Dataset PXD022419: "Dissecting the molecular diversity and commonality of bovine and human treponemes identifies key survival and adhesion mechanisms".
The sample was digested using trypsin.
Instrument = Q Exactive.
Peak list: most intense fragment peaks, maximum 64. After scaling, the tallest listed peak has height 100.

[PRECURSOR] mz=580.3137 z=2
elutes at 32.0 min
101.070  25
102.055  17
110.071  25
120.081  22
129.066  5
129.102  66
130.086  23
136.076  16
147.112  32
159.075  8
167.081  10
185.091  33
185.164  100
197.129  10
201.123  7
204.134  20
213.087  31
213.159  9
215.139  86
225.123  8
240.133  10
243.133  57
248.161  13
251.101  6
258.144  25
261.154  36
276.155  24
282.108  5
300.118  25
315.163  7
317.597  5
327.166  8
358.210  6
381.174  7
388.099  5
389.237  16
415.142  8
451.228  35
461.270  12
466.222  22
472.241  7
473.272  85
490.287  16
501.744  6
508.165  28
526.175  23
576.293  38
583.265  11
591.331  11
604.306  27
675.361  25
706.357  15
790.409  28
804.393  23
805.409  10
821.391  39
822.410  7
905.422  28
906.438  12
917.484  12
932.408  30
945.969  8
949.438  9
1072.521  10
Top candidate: ELIEVDKEGK
Chance of being right: 99%
Modifications: none
Precursor error: -0.3 ppm
Backbone bonds with an ion: 6 of 9
Protein: Transglutaminase-like domain-containing protein (HMPREF9195_02335, A0AA87TDW8)
Protein positions: 256-265
Neutral mass: 1158.613 Da
Residues the ladder does not order: E1-L2, I3-E4, K7-E8
Peak assignments:
  147.112 y1
  204.134 y2
  461.270 y4
  576.293 y5
  675.361 y6
  917.484 y8
  243.133 b2
  129.102 y1-H2O
  130.086 y1-NH3
  315.163 y3-H2O
  225.123 b2-H2O
  102.055 a1
  215.139 a2
  472.241 EVDK internal